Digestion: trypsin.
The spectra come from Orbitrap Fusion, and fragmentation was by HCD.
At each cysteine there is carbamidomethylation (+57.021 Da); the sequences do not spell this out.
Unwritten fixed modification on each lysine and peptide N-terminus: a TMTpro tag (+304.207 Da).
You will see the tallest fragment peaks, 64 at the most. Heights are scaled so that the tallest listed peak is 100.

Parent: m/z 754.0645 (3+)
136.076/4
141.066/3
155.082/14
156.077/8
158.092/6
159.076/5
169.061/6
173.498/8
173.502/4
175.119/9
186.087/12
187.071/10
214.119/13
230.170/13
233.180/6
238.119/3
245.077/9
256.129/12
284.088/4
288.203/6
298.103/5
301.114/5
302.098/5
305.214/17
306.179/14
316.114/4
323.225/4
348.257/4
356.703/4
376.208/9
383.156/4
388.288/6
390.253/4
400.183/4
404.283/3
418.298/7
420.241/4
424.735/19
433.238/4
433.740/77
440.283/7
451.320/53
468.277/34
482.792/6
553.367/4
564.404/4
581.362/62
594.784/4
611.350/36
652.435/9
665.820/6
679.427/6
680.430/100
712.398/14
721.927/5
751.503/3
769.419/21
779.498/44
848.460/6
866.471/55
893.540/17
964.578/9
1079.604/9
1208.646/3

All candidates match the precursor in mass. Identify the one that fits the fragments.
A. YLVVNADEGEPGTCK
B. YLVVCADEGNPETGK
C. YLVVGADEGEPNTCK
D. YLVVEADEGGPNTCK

Chosen: A (YLVVNADEGEPGTCK).

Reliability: 99%
Peak assignments: 680.430 is b3, 433.740 is y5++, 581.362 is b2, 866.471 is y5, 451.320 is y1, 779.498 is b4, 611.350 is y2, 468.277 is b1, 769.419 is y4, 424.735 is y5-H2O++, 305.214 is intact tag, 893.540 is b5, 306.179 is y2++, 155.082 is PG internal, 712.398 is y3, 214.119 is VN internal, 186.087 is NA internal, 256.129 is PGT internal, 187.071 is AD internal, 376.208 is y4-H2O++, 652.435 is a3, 245.077 is DE internal, 1079.604 is b7, 964.578 is b6, 440.283 is a1, 158.092 is NA-CO internal, 848.460 is y5-H2O, 301.114 is NAD internal, 302.098 is DEG internal, 298.103 is ADE-H2O internal, 159.076 is GT internal, 356.703 is y3++, 553.367 is a2, 284.088 is DEG-H2O internal, 136.076 is Imm-Y, 400.183 is VNAD internal, 316.114 is ADE internal, 238.119 is PGT-H2O internal, 1208.646 is b8, 141.066 is GT-H2O internal, 751.503 is a4